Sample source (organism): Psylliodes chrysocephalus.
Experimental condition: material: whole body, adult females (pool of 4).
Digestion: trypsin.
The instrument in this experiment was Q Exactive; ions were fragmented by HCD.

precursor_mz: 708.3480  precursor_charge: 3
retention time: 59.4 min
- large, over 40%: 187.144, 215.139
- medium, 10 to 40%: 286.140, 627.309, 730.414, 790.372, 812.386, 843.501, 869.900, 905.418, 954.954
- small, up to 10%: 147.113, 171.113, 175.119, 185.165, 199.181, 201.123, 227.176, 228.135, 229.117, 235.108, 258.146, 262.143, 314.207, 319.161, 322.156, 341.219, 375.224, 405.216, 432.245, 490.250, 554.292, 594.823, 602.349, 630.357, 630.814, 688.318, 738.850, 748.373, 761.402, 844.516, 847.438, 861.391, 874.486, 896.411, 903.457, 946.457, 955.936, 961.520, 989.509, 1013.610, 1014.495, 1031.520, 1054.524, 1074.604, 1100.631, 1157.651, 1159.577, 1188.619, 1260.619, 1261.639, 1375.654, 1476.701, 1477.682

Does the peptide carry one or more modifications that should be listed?
The answer is no.

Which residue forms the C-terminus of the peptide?
Residue: lysine (K).

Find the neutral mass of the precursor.
2122.022 Da [(m/z − 1.00728) × 3].

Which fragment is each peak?
147.113	y1 +K
262.143	y2 +D
375.224	y3 +L
490.250	y4 +D
627.309	y5 +H
790.372	y6 +Y
903.457	y7 +I
1031.520	y8 +Q
1159.577	y9 +Q
1260.619	y10 +T
630.814	y10 2+
1375.654	y11 +D
1476.701	y12 +T
738.850	y12 2+
812.386	y13 2+ +F
869.900	y14 2+ +D
905.418	y15 2+ +A
954.954	y16 2+ +V
215.139	b2 +TL
314.207	b3 +V
1014.495	y8-NH3
861.391	y14-NH3 2+
896.411	y15-H2O 2+
946.457	b9-H2O
187.144	a2
171.113	int VA
201.123	int DL-CO
229.117	int DL
286.140	int VAD
405.216	int QIY

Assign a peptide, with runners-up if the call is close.
TLVADFTDTQQIYHDLDK
Probability: 0.99
Alternatives: none found

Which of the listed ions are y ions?
y1, y2, y3, y4, y5, y6, y7, y8, y9, y10, y11, y12, y13, y14, y15 and y16.

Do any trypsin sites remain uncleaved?
It has none.